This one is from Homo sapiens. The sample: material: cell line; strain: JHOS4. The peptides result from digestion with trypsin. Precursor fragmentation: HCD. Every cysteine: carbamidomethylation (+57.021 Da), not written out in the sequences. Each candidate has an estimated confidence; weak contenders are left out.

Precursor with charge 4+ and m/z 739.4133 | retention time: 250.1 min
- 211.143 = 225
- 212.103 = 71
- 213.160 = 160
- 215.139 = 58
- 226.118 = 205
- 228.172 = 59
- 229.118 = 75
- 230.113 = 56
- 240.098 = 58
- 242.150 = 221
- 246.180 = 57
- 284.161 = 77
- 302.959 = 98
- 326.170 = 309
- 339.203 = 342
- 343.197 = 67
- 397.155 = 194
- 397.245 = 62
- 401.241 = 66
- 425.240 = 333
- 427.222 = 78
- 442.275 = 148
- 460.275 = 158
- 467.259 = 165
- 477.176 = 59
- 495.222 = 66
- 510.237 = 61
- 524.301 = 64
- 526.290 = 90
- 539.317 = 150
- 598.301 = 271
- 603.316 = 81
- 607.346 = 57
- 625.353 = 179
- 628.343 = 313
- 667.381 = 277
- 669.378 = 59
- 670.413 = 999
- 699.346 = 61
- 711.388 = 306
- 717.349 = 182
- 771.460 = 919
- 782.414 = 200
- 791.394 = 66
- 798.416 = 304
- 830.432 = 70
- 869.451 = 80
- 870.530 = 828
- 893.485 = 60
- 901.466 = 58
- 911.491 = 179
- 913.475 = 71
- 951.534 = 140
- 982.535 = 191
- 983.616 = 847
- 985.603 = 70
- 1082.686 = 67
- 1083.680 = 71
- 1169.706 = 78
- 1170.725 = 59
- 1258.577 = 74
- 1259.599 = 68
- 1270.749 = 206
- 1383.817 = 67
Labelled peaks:
y2 246.180
y4 460.275
y6 670.413
y7 771.460
y8 870.530
y9 983.616
y10 1082.686
y11 1169.706
y12 1270.749
b5 539.317
b6 667.381
b7 798.416
b8 911.491
b9 982.535
y2-18 228.172
b8-18 893.485
internal PL 211.143
internal TGA-18 212.103
internal VI 213.160
internal LT 215.139
internal LD 229.118
internal TGA 230.113
internal LQ 242.150
internal PLD 326.170
internal PLQ 339.203
internal TGAI 343.197
internal LTSV 401.241
internal PLDV 425.240
internal PLQQ 467.259
internal PLQQM 598.301
internal PLQQML 711.388
y10 M+1 1083.680
Top hit: VTPLQQMLASCTGAILTSVIVTPLDVVK
Match confidence: 99%
Mods: only the fixed ones | Chemical formula: C131H228N32O40S2 | Explained intensity: 72% | Bond coverage: 14 of 27 | Protein: Mitochondrial glutathione transporter SLC25A40 (SLC25A40, Q8TBP6) | Taxon: Homo sapiens | Precursor neutral mass: 2953.624 Da | Order not fixed by the main ion series: V1-Q5, S10-L16, P23-L24, D25-V26, V27-K28